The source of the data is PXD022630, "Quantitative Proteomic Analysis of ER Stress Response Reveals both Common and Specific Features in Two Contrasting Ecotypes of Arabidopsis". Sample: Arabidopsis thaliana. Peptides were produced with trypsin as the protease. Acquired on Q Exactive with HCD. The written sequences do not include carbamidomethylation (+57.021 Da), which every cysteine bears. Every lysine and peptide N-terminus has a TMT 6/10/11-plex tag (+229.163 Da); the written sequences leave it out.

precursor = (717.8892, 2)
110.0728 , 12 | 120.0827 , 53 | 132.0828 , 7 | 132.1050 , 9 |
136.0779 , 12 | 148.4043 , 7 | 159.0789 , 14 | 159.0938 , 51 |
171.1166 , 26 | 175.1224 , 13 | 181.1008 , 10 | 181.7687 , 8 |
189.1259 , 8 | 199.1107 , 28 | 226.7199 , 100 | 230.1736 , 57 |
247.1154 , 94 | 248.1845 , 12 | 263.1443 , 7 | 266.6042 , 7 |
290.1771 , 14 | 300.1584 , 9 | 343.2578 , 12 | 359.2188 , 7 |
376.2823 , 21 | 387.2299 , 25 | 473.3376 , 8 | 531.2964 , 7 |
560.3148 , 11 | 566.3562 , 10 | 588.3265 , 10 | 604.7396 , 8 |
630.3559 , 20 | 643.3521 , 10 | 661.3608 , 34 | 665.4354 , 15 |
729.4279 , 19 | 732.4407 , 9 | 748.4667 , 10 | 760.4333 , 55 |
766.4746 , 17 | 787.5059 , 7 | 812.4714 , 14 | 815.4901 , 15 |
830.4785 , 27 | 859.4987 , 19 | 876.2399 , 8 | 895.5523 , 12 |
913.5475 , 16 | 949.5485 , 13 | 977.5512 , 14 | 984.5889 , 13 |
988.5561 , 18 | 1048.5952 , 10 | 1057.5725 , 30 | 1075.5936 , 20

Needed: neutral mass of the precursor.
Taking the proton mass 1.00728 off the m/z and then multiplying by 2 gives 1433.764 Da.

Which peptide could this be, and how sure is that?
ICGTVVESLPM
ID confidence: 0.99

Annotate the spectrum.
- y2+, 247.1154
- cleaved tag, 230.1736
- b5+, 760.4333
- b4+, 661.3608
- b8-H2O+, 1057.5725
- b8+, 1075.5936
- b6+, 859.4987
- b7+, 988.5561
- b1+, 343.2578
- b3+, 560.3148
- b4-H2O+, 643.3521
- a5+, 732.4407

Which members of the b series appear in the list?
b1, b3, b4, b5, b6, b7 and b8.